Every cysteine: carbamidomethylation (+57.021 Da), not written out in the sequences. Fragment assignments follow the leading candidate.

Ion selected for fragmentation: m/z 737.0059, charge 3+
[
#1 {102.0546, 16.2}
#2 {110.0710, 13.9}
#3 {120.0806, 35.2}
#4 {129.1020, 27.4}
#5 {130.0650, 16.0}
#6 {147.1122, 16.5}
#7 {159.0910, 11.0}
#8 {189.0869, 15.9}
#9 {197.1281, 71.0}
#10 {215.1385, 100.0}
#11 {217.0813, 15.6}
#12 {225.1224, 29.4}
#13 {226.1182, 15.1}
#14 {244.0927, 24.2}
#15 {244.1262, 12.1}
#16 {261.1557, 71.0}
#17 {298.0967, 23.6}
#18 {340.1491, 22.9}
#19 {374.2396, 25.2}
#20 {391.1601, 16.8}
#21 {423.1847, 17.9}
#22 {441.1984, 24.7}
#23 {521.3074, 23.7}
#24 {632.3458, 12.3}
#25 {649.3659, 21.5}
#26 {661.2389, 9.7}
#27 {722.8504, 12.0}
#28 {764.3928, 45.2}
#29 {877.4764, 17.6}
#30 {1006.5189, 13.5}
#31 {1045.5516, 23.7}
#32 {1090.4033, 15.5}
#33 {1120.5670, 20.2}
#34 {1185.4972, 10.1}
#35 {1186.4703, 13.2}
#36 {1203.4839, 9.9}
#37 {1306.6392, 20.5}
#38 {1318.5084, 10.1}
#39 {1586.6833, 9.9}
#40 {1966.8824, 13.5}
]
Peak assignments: 102.0546: a1, 110.0710: immonium H, 120.0806: immonium F, 129.1020: y1-H2O, 147.1122: y1, 159.0910: immonium W, 189.0869: int DT-CO, 215.1385: a2, 217.0813: int DT, 225.1224: b2-H2O, 244.0927: int NE, 244.1262: y2-NH3, 261.1557: y2, 298.0967: int CH, 340.1491: b3-H2O, 374.2396: y3, 391.1601: int DQF, 441.1984: b4-H2O, 521.3074: y4, 632.3458: y5-NH3, 649.3659: y5, 764.3928: y6, 877.4764: y7, 1006.5189: y8, 1120.5670: y9, 1186.4703: b9-NH3, 1203.4839: b9, 1306.6392: y10, 1966.8824: y15
Ranked matches:
1) ELDTFCHWNELDQFINK | secure
Molecular formula: C99H141N25O31S; Calculated monoisotopic mass: 2207.9946 Da; Bonds covered: 11 of 16; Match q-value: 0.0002; Observed mass: 2207.996 Da

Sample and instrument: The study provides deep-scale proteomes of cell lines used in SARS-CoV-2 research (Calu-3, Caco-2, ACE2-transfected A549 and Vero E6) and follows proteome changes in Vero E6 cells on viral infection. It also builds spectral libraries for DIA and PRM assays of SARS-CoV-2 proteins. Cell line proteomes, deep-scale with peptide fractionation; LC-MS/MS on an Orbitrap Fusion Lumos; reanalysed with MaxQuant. The proteins were cleaved with trypsin. The experiment used Orbitrap Fusion Lumos as its mass spectrometer.